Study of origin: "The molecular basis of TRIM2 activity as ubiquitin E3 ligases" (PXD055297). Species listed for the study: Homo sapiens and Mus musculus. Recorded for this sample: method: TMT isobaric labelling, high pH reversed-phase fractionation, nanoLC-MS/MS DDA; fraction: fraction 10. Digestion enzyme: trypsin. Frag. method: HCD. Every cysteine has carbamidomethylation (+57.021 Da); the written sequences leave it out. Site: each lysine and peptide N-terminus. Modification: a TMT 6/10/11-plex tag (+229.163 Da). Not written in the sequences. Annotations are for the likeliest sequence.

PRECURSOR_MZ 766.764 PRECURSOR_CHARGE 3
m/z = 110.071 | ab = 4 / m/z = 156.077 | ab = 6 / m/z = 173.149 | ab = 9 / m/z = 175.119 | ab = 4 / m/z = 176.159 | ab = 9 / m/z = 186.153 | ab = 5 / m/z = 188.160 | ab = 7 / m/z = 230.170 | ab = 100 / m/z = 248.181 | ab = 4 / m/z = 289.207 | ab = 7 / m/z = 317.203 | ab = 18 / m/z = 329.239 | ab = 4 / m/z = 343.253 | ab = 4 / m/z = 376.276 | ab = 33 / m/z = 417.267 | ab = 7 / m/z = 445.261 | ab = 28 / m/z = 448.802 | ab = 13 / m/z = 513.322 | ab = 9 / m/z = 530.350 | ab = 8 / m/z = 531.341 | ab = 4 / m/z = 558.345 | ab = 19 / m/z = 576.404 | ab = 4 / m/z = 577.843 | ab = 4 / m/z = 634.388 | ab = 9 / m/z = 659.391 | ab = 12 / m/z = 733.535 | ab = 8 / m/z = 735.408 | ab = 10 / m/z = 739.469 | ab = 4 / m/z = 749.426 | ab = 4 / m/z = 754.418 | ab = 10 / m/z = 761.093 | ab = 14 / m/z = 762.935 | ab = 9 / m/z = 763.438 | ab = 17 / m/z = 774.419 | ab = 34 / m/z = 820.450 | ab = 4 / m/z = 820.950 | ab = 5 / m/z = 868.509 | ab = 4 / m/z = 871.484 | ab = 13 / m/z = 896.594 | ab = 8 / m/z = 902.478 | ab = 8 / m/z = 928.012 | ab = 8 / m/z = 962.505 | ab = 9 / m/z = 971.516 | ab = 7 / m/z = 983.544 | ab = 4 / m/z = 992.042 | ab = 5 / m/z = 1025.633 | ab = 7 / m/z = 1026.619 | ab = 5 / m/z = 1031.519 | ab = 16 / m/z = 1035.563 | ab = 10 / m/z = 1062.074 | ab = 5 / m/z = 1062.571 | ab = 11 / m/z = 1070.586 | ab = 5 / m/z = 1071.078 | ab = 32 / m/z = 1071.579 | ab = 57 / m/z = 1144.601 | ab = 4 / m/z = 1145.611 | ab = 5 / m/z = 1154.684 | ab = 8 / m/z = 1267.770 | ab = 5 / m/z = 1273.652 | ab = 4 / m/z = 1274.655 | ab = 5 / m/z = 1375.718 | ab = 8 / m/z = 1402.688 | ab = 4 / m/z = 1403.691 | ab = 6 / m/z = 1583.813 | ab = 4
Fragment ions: {"376.276": "y1+", "733.535": "y2+", "896.594": "y3+", "448.802": "y3++", "1025.633": "y4+", "513.322": "y4++", "1154.684": "y5+", "577.843": "y5++", "1267.770": "y6+", "634.388": "y6++", "762.935": "y8++", "820.450": "y9++", "317.203": "b1+", "445.261": "b2+", "558.345": "b3+", "659.391": "b4+", "774.419": "b5+", "902.478": "b6+", "1031.519": "b7+", "1144.601": "b8+", "1273.652": "b9+", "1402.688": "b10+", "754.418": "y8-NH3++", "289.207": "a1+", "417.267": "a2+", "530.350": "a3+", "761.093": "parent-NH3+++", "230.170": "tag ion", "763.438": "y8++ M+1", "820.950": "y9++ M+1", "1145.611": "b8+ M+1", "1274.655": "b9+ M+1", "1403.691": "b10+ M+1"}
Putative IDs:
#1 SQLTDQELEEYKK 0.99
Elemental formula: C93[13C]12H171N20[15N]3O33
Matched intensity: 62%
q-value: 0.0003
Peptide ends: one end was not made by the enzyme
Residues the ladder does not order: none